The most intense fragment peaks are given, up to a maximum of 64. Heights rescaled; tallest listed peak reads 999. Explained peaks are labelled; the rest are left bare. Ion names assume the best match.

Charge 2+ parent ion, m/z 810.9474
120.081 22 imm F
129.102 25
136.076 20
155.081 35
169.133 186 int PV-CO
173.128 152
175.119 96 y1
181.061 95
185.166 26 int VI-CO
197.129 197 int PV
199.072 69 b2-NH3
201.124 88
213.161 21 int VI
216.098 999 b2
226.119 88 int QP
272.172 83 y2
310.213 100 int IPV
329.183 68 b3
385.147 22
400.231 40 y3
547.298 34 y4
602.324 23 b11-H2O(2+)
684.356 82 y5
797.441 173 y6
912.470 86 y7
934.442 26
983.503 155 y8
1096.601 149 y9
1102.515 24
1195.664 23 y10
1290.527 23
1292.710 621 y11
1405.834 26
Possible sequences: {"SQIPVIADIHFQPR": 0.99}
Monoisotopic mass: 1619.8784 Da; Precursor error: +1.2 ppm; Backbone bonds with an ion: 12 of 13; Precursor neutral mass: 1619.880 Da; Residues the ladder does not order: S1-Q2

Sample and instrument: Source species: Microbacterium sp. Experimental condition: strain: HG3. The proteins were cleaved with trypsin. Measured on Q Exactive HF.